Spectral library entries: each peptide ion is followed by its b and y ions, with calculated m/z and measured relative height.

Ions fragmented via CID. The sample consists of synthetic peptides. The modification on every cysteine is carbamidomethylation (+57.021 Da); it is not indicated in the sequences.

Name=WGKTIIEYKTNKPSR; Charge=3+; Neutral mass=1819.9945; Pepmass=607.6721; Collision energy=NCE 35
ProductMz|abundance|Ion
175.1190|1|y1
186.6051|2|b3++
244.1080|3|b2
262.1510|2|y2
301.1745|1|y5++
351.6983|13|y6++
359.2037|30|y3
372.2030|8|b3
415.7458|11|y7++
473.2507|9|b4
487.2987|14|y4
497.2774|75|y8++
560.3135|3|b9++
561.7988|16|y9++
586.3348|17|b5
601.3416|27|y5
618.3408|41|y10++
667.8588|4|b11++
674.8828|62|y11++
699.4188|8|b6
702.3893|67|y6
725.4066|100|y12++
731.9062|14|b12++
780.4327|6|b13++
789.4541|36|y13++
817.9648|97|y14++
823.9487|34|b14++
828.4614|27|b7
830.4843|12|y7
991.5247|12|b8
993.5476|10|y8
1119.6198|7|b9
1122.5902|4|y9
1235.6743|2|y10
$$$$

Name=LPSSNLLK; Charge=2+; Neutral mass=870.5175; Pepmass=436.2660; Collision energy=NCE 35
ProductMz|abundance|Ion
147.1128|2|y1
211.1441|7|b2
260.1969|2|y2
379.7240|100|y7++
574.3559|3|y5
612.3351|2|b6
661.3879|27|y6
725.4192|2|b7
758.4407|19|y7
$$$$

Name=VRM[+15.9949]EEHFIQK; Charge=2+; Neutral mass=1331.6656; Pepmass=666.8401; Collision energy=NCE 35
ProductMz|abundance|Ion
256.1768|4|b2
275.1714|16|y2
388.2554|18|y3
399.6818|13|b6++
403.2122|1|b3
473.2160|57|b7++
529.7581|61|b8++
532.2548|18|b4
535.3239|22|y4
539.2553|9|y8++
593.7873|100|b9++
617.3058|77|y9++
661.2974|8|b5
672.3828|10|y5
798.3563|28|b6
801.4254|11|y6
930.4680|3|y7
945.4247|31|b7
1058.5088|80|b8
1077.5034|6|y8
1186.5674|10|b9
$$$$

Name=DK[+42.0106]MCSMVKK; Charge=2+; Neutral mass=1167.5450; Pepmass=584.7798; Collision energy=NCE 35
ProductMz|abundance|Ion
275.2078|12|y2
286.1397|29|b2
374.2762|7|y3
417.1802|14|b3
442.2136|2|y7++
505.3167|6|y4
527.2663|100|y8++
577.2109|4|b4
592.3487|10|y5
664.2429|2|b5
752.3793|41|y6
795.2834|6|b6
883.4198|80|y7
894.3518|19|b7
1022.4468|2|b8
$$$$

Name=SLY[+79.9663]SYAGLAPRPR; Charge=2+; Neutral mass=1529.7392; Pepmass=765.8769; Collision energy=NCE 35
ProductMz|abundance|Ion
272.1717|10|y2
355.2270|2|y6++
383.7378|7|y7++
419.2563|10|y8++
428.2728|2|y3
444.1530|14|b3
500.7880|20|y9++
525.3256|92|y4
531.1851|3|b4
544.3040|43|y10++
596.3627|100|y5
630.2946|1|b11++
665.8188|32|y11++
678.8210|1|b12++
694.2484|5|b5
709.4468|12|y6
722.3608|5|y12++
822.3069|5|b7
837.5054|18|y8
935.3911|15|b8
1000.5687|3|y9
1006.4282|19|b9
1087.6007|4|y10
1259.5820|18|b11
1330.6304|4|y11
$$$$

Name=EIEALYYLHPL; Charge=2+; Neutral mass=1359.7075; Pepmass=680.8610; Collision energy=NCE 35
ProductMz|abundance|Ion
229.1547|13|y2
243.1339|4|b2
366.2136|23|y3
372.1765|3|b3
443.2137|8|b4
459.7578|2|y7++
479.2976|18|y4
495.2764|1|y8++
556.2977|22|b5
559.7977|5|y9++
566.7873|4|b9++
615.3137|10|b10++
616.3397|7|y10++
642.3610|80|y5
719.3610|25|b6
805.4243|100|y6
882.4244|16|b7
918.5084|24|y7
989.5455|14|y8
995.5084|28|b8
1118.5880|14|y9
1132.5674|25|b9
$$$$

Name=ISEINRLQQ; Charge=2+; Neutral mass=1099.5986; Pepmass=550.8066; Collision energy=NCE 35
ProductMz|abundance|Ion
201.1234|6|b2
275.1350|12|y2
329.6852|1|y5++
330.1660|10|b3
357.2007|3|b6++
386.2272|3|y6++
388.2191|9|y3
413.7427|3|b7++
443.2500|12|b4
450.7485|12|y7++
477.7720|29|b8++
494.2645|24|y8++
544.3202|13|y4
557.2930|3|b5
658.3631|44|y5
713.3940|19|b6
771.4471|25|y6
826.4781|56|b7
900.4897|19|y7
954.5367|100|b8
987.5218|9|y8
$$$$

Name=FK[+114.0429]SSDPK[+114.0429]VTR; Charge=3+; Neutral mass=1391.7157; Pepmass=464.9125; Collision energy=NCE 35
ProductMz|abundance|Ion
276.1666|3|y2
340.1559|2|b5++
357.7165|100|y5++
375.2350|6|y3
390.2136|3|b2
415.2299|1|y6++
458.7460|3|y7++
502.2620|8|y8++
509.7513|3|b7++
559.2855|2|b8++
609.8093|1|b9++
623.3309|2|y9++
679.3046|24|b5
$$$$

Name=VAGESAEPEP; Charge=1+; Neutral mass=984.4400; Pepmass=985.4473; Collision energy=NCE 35
ProductMz|abundance|Ion
342.1660|9|y3
444.2089|2|b5
471.2086|100|y4
515.2460|26|b6
542.2457|16|y5
629.2777|11|y6
644.2886|7|b7
741.3414|80|b8
758.3203|3|y7
815.3417|14|y8
$$$$

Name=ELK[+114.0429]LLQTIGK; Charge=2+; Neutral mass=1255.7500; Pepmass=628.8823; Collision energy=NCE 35
ProductMz|abundance|Ion
204.1343|31|y2
243.1339|4|b2
317.2183|13|y3
356.2236|9|b5++
418.2660|47|y4
470.7767|4|b7++
485.2718|42|b3
507.8189|100|y8++
546.3246|61|y5
564.3610|11|y9++
598.3559|10|b4
659.4086|69|y6
711.4399|9|b5
772.4927|97|y7
839.4985|9|b6
940.5462|2|b7
1014.6306|10|y8
1053.6302|17|b8
1110.6517|6|b9
$$$$